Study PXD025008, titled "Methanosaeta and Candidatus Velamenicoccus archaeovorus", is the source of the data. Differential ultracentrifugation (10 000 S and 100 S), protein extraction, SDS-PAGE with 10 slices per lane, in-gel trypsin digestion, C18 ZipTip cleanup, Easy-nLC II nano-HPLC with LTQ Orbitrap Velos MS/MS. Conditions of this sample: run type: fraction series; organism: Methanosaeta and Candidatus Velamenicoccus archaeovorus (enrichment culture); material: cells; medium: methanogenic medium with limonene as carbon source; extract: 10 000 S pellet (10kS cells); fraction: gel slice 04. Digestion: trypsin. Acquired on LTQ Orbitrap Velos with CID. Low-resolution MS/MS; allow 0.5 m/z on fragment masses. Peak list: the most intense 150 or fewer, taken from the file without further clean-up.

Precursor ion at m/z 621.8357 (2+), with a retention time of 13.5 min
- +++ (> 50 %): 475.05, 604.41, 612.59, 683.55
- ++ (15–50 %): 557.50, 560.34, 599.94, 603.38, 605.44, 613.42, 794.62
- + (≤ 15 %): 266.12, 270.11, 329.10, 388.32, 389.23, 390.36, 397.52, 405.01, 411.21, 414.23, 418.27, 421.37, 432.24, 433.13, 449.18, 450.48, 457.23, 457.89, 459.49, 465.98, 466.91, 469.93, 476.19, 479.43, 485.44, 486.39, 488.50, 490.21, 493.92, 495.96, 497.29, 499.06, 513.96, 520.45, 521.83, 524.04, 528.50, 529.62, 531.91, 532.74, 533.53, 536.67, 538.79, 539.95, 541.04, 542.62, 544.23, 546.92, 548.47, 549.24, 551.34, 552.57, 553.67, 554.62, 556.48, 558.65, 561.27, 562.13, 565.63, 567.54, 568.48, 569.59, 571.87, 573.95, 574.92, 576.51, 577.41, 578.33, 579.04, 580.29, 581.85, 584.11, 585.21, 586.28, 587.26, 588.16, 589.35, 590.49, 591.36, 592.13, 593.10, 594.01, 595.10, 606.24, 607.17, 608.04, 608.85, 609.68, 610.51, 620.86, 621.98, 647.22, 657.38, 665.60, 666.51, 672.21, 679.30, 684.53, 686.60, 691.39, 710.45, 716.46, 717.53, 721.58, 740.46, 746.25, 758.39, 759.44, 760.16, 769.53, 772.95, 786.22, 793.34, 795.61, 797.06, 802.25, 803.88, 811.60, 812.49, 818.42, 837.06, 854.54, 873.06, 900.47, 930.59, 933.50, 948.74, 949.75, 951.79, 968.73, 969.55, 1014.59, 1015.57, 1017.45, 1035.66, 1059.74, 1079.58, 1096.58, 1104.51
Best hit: MYHQPTPLKK
How sure: 0.99
Close rivals: n/a
PTMs: none; Formula: C57H91N15O14S; Precursor mass error: -1.8 ppm; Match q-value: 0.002
What each peak is: 612.59 = precursor-H2O++; 683.55 = y6+; 475.05 = y8++; 560.34 = b4+; 794.62 = y7-NH3+; 432.24 = b3+; 561.27 = b4+ iso1; 684.53 = y6+ iso1; 414.23 = b3-H2O+; 485.44 = y4+; 556.48 = y9++; 811.60 = y7+; 795.61 = y7-NH3+ iso1; 388.32 = y3+; 1096.58 = b9+; 758.39 = b6+; 433.13 = b3+ iso1; 657.38 = b5+; 930.59 = y8-H2O+; 1079.58 = b9-NH3+; 759.44 = b6+ iso1; 812.49 = y7+ iso1; 486.39 = y4+ iso1